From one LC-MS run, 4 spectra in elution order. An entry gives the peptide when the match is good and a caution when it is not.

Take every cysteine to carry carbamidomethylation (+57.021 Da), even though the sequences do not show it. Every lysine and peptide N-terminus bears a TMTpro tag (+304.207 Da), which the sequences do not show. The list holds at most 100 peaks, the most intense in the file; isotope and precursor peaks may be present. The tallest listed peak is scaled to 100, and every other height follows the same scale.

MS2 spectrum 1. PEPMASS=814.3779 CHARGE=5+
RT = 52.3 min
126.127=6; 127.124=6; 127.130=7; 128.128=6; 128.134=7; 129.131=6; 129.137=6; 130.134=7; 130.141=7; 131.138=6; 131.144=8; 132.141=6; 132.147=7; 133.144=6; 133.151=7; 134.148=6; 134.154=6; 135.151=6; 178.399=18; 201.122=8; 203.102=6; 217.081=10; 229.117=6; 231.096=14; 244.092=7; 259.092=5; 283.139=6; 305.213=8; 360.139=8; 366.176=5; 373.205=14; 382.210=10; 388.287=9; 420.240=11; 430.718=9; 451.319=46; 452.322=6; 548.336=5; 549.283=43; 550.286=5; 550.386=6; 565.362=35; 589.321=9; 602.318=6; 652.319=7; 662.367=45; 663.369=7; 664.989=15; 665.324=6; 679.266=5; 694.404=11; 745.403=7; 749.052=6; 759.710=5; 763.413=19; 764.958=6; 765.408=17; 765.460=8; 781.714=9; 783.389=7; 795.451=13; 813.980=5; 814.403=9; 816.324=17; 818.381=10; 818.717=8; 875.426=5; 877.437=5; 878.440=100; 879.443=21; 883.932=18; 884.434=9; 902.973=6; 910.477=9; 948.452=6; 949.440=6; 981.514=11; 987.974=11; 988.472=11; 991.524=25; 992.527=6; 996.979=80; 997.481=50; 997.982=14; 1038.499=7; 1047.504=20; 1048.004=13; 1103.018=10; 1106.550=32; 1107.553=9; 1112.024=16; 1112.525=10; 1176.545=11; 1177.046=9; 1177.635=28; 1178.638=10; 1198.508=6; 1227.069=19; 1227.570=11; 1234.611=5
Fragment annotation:
451.319: y(1)
565.362: y(2)
694.404: y(3)
795.451: y(4)
910.477: y(5)
981.514: y(6)
1177.635: y(8)
589.321: y(8)^2
883.932: y(13)^2
948.452: y(14)^2
996.979: y(15)^2
664.989: y(15)^3
1047.504: y(16)^2
1112.024: y(17)^2
1176.545: y(18)^2
1227.069: y(19)^2
818.381: y(19)^3
420.240: b(1)
549.283: b(2)
662.367: b(3)
763.413: b(4)
878.440: b(5)
991.524: b(6)
1106.550: b(7)
1234.611: b(8)
548.336: y(2)-NH3
875.426: y(13)-NH3^2
987.974: y(15)-H2O^2
1038.499: y(16)-H2O^2
1103.018: y(17)-H2O^2
745.403: b(4)-H2O
201.122: int(VT)
203.102: int(TE-CO)
217.081: int(TD)
229.117: int(DL)
231.096: int(TE)
244.092: int(DQ)
259.092: int(EE)
360.139: int(TEE)
679.266: int(PEGEEH)
305.213: tag ion
126.127: reporter ion
127.124: reporter ion
127.130: reporter ion
128.128: reporter ion
128.134: reporter ion
129.131: reporter ion
129.137: reporter ion
130.134: reporter ion
130.141: reporter ion
131.138: reporter ion
131.144: reporter ion
132.141: reporter ion
132.147: reporter ion
133.144: reporter ion
133.151: reporter ion
134.148: reporter ion
134.154: reporter ion
135.151: reporter ion
452.322: y(1) M+1
550.286: b(2) M+1
663.369: b(3) M+1
665.324: y(15)^3 M+1
818.717: y(19)^3 M+1
879.443: b(5) M+1
884.434: y(13)^2 M+1
988.472: y(15)-H2O^2 M+1
992.527: b(6) M+1
997.481: y(15)^2 M+1
997.982: y(15)^2 M+2
1048.004: y(16)^2 M+1
1107.553: b(7) M+1
1112.525: y(17)^2 M+1
1177.046: y(18)^2 M+1
1178.638: y(8) M+1
1227.570: y(19)^2 M+1
Candidate peptides:
  DELTDLDQS(+79.97)NVTEETPEGEEHHPVADTENK with an M+1 precursor [0.98]
Modified residues: phosphorylation on S9; Backbone bonds with an ion: 22 of 29; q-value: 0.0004; Precursor neutral mass: 4066.853 Da (M+1 peak)

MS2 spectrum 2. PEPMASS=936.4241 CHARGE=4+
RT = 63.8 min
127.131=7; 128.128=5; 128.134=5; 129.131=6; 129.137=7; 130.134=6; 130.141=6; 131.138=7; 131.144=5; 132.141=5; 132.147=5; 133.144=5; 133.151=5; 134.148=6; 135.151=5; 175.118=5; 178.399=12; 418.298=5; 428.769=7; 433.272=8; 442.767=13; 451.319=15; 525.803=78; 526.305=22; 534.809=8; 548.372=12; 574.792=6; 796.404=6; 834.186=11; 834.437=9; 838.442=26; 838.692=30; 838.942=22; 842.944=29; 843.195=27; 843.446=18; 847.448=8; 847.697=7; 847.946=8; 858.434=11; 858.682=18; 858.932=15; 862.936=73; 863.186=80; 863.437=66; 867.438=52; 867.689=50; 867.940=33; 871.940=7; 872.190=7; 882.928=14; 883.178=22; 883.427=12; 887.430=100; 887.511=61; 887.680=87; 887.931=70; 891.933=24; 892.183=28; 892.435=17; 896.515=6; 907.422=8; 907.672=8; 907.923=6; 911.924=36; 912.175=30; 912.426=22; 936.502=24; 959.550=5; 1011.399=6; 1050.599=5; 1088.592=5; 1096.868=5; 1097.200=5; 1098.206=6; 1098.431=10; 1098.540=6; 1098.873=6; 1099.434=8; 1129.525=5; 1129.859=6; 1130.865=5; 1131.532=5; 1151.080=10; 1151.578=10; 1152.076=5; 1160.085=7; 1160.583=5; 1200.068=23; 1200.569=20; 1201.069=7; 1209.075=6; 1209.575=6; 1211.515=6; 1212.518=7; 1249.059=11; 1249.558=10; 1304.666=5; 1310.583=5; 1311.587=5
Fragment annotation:
175.118: y(1)
959.550: y(9)
1088.592: y(10)
1304.666: y(12)
442.767: b(6)^2
574.792: b(8)^2
1249.059: y(22)-H3PO4^2
1050.599: b(8)-H3PO4
525.803: b(8)-H3PO4^2
911.924: precursor-H3PO4^4
127.131: reporter ion
128.128: reporter ion
128.134: reporter ion
129.131: reporter ion
129.137: reporter ion
130.134: reporter ion
130.141: reporter ion
131.138: reporter ion
131.144: reporter ion
132.141: reporter ion
132.147: reporter ion
133.144: reporter ion
133.151: reporter ion
134.148: reporter ion
135.151: reporter ion
526.305: b(8)-H3PO4^2 M+1
912.175: precursor-H3PO4^4 M+1
912.426: precursor-H3PO4^4 M+2
1249.558: y(22)-H3PO4^2 M+1
Candidate peptides:
  APRPSAPS(+79.97)PPPRS(+79.97)RS(+79.97)GS(+79.97)ESEEAELSLSLAR [0.80]
Precursor neutral mass: 3741.667 Da

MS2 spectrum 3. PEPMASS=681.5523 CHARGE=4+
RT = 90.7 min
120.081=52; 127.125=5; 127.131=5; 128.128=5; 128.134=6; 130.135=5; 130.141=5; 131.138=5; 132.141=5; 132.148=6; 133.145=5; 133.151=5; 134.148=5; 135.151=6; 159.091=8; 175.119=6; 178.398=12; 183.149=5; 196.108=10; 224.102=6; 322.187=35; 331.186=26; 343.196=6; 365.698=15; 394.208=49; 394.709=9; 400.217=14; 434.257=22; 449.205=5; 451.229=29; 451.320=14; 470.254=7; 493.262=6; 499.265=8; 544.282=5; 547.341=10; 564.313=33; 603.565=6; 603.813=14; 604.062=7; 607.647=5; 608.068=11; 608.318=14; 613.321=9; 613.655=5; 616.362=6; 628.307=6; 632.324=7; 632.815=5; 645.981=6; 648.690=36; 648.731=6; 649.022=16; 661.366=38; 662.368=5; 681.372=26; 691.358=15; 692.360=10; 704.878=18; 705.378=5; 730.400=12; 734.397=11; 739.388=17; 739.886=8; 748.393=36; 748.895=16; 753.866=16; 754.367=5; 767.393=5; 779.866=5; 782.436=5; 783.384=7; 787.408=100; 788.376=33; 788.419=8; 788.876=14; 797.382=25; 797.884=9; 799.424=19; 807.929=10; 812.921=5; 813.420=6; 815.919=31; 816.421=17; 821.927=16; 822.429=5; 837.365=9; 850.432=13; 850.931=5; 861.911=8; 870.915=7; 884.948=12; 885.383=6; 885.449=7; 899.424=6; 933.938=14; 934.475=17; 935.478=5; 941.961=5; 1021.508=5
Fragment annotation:
175.119: y(1)
322.187: y(2)
451.229: y(3)
564.313: y(4)
661.366: y(5)
331.186: y(5)^2
885.383: y(7)
434.257: b(1)
547.341: b(2)
365.698: y(6)-H3PO4^2
787.408: y(7)-H3PO4
394.208: y(7)-H3PO4^2
934.475: y(8)-H3PO4
1021.508: y(9)-H3PO4
767.393: y(13)-H3PO4^2
815.919: y(14)-H3PO4^2
616.362: b(3)-H3PO4
730.400: b(4)-H3PO4
632.324: b(8)-H3PO4^2
753.866: b(10)-H3PO4^2
797.382: b(11)-H3PO4^2
837.365: b(11)-H2O^2
870.915: b(12)-H3PO4^2
899.424: b(13)-H3PO4^2
120.081: Imm-F
127.125: reporter ion
127.131: reporter ion
128.128: reporter ion
128.134: reporter ion
130.135: reporter ion
130.141: reporter ion
131.138: reporter ion
132.141: reporter ion
132.148: reporter ion
133.145: reporter ion
133.151: reporter ion
134.148: reporter ion
135.151: reporter ion
394.709: y(7)-H3PO4^2 M+1
662.368: y(5) M+1
754.367: b(10)-H3PO4^2 M+1
797.884: b(11)-H3PO4^2 M+1
816.421: y(14)-H3PO4^2 M+1
935.478: y(8)-H3PO4 M+1
Candidate peptides:
  ELS(+79.97)NS(+79.97)PLRENSFGS(+79.97)PLEFR [0.99]
Modified residues: phosphorylation on S3, phosphorylation on S5 and phosphorylation on S14; Mass error: +1.3 ppm; Backbone bonds with an ion: 8 of 18; Precursor neutral mass: 2722.180 Da

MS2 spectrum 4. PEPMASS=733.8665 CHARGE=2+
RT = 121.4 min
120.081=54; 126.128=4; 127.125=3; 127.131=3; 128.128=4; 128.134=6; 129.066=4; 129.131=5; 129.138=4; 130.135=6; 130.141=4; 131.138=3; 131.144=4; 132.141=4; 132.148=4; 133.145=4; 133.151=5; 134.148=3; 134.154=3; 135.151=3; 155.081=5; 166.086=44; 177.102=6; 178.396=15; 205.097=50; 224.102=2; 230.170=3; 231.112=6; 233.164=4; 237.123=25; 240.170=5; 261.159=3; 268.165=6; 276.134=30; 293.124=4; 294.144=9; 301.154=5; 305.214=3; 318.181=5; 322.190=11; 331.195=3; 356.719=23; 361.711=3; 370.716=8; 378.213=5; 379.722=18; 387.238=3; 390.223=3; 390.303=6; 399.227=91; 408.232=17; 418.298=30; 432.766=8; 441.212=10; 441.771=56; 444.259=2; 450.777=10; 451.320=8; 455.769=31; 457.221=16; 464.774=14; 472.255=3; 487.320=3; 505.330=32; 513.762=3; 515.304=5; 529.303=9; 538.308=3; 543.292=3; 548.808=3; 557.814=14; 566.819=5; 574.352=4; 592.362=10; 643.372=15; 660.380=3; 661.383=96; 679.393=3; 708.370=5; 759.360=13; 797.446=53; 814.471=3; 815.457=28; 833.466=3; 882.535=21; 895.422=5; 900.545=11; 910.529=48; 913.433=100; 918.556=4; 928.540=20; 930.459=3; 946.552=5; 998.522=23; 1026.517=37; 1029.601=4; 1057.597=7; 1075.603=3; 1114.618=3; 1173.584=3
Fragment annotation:
166.086: y(1)
237.123: y(2)
294.144: y(3)
441.212: y(4)
708.370: y(7)
418.298: b(1)
505.330: b(2)
592.362: b(3)
759.360: b(4)
913.433: b(6)
1026.517: b(7)
1173.584: b(8)
276.134: y(3)-H2O
487.320: b(2)-H2O
574.352: b(3)-H2O
661.383: b(4)-H3PO4
815.457: b(6)-H3PO4
895.422: b(6)-H2O
928.540: b(7)-H3PO4
1075.603: b(8)-H3PO4
390.303: a(1)
998.522: a(7)
129.066: int(GA)
155.081: int(PG)
177.102: int(FG-CO)
205.097: int(FG)
233.164: int(LF-CO)
261.159: int(LF)
268.165: int(PGL)
318.181: int(GLF)
472.255: int(PGLFG)
543.292: int(PGLFGA)
120.081: Imm-F
305.214: tag ion
126.128: reporter ion
127.125: reporter ion
127.131: reporter ion
128.128: reporter ion
128.134: reporter ion
129.131: reporter ion
129.138: reporter ion
130.135: reporter ion
130.141: reporter ion
131.138: reporter ion
131.144: reporter ion
132.141: reporter ion
132.148: reporter ion
133.145: reporter ion
133.151: reporter ion
134.148: reporter ion
134.154: reporter ion
135.151: reporter ion
Candidate peptides:
  LSSS(+79.97)PGLFGAF [0.98]
Modified residues: phosphorylation on S4; Mass error: +0.4 ppm; Backbone bonds with an ion: 9 of 10; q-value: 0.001; Precursor neutral mass: 1465.718 Da; Specificity: one end was not made by the enzyme

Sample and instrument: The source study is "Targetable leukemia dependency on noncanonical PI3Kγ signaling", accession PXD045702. The origin of the sample is Homo sapiens. Conditions of this sample: extract: phosphopeptide enrichment (Fe-NTA). Protease for the digest: trypsin. The peptide ions were fragmented by HCD; the mass spectrometer was Orbitrap Fusion Lumos.